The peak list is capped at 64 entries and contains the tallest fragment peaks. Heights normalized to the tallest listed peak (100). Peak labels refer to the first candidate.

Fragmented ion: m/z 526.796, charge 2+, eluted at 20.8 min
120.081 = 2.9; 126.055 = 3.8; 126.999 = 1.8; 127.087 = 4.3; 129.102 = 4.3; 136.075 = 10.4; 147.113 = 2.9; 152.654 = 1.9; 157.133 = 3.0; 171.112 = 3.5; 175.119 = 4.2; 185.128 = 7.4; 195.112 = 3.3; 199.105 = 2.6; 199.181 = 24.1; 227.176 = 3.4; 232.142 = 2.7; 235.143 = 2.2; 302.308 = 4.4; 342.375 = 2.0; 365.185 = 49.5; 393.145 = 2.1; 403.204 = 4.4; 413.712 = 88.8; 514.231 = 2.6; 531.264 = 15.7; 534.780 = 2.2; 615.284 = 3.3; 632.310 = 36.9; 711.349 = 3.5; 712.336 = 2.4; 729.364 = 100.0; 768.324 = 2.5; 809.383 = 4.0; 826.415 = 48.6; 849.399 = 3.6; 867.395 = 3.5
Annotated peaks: y1 = 175.12; int. PP = 195.11; a2 = 199.18; b2 = 227.18; y6(2+) = 365.19; y3 = 403.20; y7(2+) = 413.71; y4 = 531.26; y5-NH3 = 615.28; y5 = 632.31; y6-H2O = 711.35; y6-NH3 = 712.34; y6 = 729.36; y7-NH3 = 809.38; y7 = 826.42
Shortlist:
* LLPPTQNNR [99%]
Mods: none | Elemental formula: C45H77N15O14 | Monoisotopic mass: 1051.5774 Da | Bonds covered: 6 of 8 | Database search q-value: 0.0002 | From protein: Collagen alpha-1(VI) chain (Col6a1, Q04857) | Neutral mass: 1051.577 Da | Stretches of unproven order: none

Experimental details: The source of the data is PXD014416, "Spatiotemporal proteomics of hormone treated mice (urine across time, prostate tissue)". This one is from Mus musculus. Recorded for this sample: material: prostate; treatment: untreated; time: 8 weeks. Digestion was done with trypsin. Which instrument and fragmentation? Q Exactive and HCD.